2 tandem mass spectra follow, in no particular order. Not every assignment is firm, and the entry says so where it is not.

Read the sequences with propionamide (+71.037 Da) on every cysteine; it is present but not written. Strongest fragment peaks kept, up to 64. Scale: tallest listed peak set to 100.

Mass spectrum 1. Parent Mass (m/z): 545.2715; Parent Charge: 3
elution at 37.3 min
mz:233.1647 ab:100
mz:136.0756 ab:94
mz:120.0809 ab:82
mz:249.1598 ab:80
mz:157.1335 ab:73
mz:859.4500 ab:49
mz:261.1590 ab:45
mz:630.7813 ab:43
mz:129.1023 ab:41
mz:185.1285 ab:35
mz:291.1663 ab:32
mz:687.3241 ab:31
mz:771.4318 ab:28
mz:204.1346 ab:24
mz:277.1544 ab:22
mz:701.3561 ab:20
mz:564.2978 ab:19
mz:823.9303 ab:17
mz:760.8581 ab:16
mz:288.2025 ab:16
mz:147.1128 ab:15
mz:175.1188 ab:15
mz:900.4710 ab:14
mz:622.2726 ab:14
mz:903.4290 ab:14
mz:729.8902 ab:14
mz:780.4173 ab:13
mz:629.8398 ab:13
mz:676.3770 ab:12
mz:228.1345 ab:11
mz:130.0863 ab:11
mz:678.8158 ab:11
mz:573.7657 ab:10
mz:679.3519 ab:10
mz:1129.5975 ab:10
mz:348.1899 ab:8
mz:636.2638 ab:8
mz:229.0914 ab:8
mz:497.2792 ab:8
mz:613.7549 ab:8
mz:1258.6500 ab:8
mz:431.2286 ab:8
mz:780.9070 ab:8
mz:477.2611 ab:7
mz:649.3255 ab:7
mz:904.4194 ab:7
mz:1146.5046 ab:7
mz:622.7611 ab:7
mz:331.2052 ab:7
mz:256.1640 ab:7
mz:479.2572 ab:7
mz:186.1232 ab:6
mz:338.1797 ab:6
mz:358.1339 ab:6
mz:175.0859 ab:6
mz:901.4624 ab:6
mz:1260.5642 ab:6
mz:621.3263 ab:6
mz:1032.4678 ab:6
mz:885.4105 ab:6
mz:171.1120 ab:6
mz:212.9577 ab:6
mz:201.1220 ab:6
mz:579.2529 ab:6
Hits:
#1 IFINNEW[+15.9949]HSSVSGK [90%]
Mods: oxidation on W7
Precursor mass error: +1.9 ppm
Cleavages seen: 12 of 13
Organism: Bos taurus
Neutral mass: 1632.793 Da
Matched peaks:
120.0809	immonium F
129.1023	y(1)-H2O
130.0863	y(1)-NH3
147.1128	y(1)
186.1232	y(2)-H2O
204.1346	y(2)
228.1345	IN internal
229.0914	NN internal
233.1647	a(2)
261.1590	b(2)
291.1663	y(3)
358.1339	NNE internal
477.2611	y(5)
564.2978	y(6)
573.7657	y(10)++
622.2726	y(11)-NH3++
630.7813	y(11)++
678.8158	y(12)-NH3++
687.3241	y(12)++
701.3561	y(7)
760.8581	y(13)++
885.4105	y(8)-H2O
903.4290	y(8)
1032.4678	y(9)
1146.5046	y(10)
1260.5642	y(11)

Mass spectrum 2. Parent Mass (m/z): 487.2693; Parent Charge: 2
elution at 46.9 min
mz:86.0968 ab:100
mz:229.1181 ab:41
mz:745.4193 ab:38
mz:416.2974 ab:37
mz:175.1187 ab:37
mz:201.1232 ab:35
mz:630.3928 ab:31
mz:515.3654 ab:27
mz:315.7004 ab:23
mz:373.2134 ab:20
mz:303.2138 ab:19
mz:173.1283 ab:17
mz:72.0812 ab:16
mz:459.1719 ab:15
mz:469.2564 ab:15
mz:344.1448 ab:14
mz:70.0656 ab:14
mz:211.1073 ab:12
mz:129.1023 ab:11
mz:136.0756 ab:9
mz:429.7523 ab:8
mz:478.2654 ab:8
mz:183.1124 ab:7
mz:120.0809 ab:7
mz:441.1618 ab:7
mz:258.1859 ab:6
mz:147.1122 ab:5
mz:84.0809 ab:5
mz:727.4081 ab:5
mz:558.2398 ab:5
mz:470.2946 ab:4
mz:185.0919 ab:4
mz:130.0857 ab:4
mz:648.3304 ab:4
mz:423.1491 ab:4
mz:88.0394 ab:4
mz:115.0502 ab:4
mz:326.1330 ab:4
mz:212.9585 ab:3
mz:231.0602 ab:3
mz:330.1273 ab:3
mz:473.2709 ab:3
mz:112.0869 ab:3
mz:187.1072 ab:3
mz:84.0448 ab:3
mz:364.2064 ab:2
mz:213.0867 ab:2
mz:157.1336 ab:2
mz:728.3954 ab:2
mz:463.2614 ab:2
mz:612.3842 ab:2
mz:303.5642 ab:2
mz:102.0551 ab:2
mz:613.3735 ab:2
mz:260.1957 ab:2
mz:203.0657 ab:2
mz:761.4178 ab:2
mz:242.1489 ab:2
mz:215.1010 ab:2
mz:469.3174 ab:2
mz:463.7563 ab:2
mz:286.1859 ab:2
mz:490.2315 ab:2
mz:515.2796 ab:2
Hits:
#1 [+27.9949]-SLDDVIKR [80%]
#2 S[+27.9949]LDDVIKR [10%]
The fragments leave the site open.
Organism: Bos taurus
Neutral mass: 972.524 Da
Matched peaks (first sequence):
72.0812	immonium V
84.0809	immonium K-NH3
86.0968	immonium L/I
88.0394	a(1)
112.0869	immonium R-NH3
175.1187	y(1)
187.1072	DV-CO internal
201.1232	a(2)
203.0657	DD-CO internal
211.1073	b(2)-H2O
215.1010	DV internal
229.1181	b(2)
231.0602	DD internal
258.1859	y(4)++
286.1859	y(2)-NH3
303.2138	y(2)
315.7004	y(5)++
326.1330	b(3)-H2O
330.1273	DDV internal
344.1448	b(3)
364.2064	y(6)-H2O++
373.2134	y(6)++
416.2974	y(3)
429.7523	y(7)++
441.1618	b(4)-H2O
459.1719	b(4)
478.2654	precursor-H2O++
515.3654	y(4)
558.2398	b(5)
612.3842	y(5)-H2O
630.3928	y(5)
727.4081	y(6)-H2O
728.3954	y(6)-NH3
745.4193	y(6)

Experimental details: The sample was prepared from Bos taurus. Conditions of this sample: strain: German Holstein; material: kidney cortex and medulla; medium: total mixed ration, 15% crude protein. Protease used: trypsin. The data come from Q Exactive HF.